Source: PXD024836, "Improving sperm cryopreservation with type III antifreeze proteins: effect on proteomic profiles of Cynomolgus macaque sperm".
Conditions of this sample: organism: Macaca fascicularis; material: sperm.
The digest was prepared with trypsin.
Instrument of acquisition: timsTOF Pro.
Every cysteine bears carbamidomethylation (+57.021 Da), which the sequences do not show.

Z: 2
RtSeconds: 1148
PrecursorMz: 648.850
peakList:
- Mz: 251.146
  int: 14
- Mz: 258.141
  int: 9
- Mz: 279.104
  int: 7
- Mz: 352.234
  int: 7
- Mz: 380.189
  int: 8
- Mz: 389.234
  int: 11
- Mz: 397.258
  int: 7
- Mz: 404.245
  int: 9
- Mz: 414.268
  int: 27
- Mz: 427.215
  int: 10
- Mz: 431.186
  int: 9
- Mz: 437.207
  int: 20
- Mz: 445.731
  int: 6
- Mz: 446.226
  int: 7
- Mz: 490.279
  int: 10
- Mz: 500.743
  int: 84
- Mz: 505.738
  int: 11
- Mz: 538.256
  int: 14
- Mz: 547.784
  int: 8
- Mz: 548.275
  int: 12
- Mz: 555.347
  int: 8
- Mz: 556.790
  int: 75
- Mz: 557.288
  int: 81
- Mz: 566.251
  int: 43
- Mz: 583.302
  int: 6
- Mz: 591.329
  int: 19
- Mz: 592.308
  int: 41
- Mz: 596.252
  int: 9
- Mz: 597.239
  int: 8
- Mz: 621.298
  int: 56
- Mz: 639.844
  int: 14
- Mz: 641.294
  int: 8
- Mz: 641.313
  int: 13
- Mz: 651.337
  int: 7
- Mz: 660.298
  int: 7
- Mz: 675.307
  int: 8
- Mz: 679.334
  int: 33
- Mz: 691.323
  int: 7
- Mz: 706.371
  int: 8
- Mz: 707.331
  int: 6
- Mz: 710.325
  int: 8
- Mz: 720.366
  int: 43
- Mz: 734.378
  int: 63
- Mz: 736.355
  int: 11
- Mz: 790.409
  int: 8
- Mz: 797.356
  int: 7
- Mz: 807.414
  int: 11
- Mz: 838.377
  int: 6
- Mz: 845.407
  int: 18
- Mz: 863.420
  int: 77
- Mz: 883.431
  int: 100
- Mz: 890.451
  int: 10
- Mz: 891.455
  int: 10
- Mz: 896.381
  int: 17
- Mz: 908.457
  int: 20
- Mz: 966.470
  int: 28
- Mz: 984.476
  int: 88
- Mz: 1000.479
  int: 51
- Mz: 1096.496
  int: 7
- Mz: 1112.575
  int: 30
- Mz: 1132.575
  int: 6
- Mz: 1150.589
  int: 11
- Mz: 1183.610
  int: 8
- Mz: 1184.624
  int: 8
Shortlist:
1. LAKTYETTLEK (prob. 99%)
Mods: none
Elemental formula: C58H97N13O20
Matched intensity: 51%
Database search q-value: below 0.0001
Order not fixed by the main ion series: L9-E10
Ion assignments: y2-H2O 258.14, y3 389.23, b4 414.27, b8-H2O 2+ 445.73, b8-NH3 2+ 446.23, y4 490.28, y9-H2O 2+ 547.78, y9-NH3 2+ 548.28, y9 2+ 556.79, y9 2+ iso1 557.29, y10-H2O 2+ 583.30, y5 591.33, y10 2+ 592.31, precursor-H2O 2+ 639.84, b6 706.37, y6 720.37, b7 807.41, y7 883.43, b8-H2O 890.45, b8-H2O iso1 891.46, b8 908.46, y8-H2O 966.47, y8 984.48, y9 1112.58, b10-H2O 1132.58, b10 1150.59, y10 1183.61, y10 iso1 1184.62